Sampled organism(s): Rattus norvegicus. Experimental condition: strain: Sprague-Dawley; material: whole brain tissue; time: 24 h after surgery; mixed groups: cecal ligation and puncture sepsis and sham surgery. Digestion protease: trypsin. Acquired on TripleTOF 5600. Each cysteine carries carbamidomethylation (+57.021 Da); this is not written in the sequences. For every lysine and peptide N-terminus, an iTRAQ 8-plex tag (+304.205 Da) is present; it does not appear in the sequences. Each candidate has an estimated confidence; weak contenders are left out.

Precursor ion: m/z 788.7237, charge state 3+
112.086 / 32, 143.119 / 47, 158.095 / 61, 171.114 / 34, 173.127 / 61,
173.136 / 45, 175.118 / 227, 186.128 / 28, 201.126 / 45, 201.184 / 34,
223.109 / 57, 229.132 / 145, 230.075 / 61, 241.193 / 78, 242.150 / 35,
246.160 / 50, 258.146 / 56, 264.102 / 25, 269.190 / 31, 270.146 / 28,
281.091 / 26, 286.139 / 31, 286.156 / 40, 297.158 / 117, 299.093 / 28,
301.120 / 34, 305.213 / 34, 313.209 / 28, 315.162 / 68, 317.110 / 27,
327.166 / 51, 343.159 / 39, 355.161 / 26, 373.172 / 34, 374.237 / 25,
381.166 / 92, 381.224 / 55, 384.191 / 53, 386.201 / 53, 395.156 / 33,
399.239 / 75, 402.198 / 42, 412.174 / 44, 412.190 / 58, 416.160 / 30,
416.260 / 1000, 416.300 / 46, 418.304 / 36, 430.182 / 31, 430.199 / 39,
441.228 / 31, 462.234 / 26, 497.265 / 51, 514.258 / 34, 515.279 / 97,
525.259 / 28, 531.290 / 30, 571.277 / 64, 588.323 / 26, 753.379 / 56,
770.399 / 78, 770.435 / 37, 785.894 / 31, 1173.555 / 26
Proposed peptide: IWTAHYDPNHCFIETR
Est. probability: 60%
Lower-ranked matches: none
Precursor neutral mass: 2363.149 Da
Ion assignments: imm R-NH3 = 112.086; y1-NH3 = 158.095; y1 = 175.118; cleaved tag = 305.213; b1 = 418.304; b10^2 = 770.399; y9 = 1173.555